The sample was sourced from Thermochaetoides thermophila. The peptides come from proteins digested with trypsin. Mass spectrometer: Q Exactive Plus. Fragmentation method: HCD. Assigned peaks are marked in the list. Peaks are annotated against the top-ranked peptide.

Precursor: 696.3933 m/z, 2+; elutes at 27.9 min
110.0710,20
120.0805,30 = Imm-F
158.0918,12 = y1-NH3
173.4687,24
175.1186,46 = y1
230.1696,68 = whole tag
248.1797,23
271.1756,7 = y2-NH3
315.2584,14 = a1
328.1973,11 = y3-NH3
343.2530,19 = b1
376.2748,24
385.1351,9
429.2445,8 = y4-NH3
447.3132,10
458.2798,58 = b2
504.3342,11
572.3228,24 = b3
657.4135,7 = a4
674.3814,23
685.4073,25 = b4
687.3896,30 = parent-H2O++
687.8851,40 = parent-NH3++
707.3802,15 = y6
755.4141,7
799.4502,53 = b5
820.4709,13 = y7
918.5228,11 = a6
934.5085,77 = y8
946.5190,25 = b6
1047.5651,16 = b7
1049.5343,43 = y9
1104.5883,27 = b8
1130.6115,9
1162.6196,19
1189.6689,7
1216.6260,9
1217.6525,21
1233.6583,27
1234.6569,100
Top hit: [+229.1629]-LDNLNFTGLR
Confidence: confident
Formula: C59[13C]4H103N16[15N]O18; Theoretical neutral mass: 1390.7772 Da; Explained intensity: 66%; From protein: Sulfite reductase [NADPH] subunit beta (CTHT_0039450, G0S4A2); Residues: 1373-1382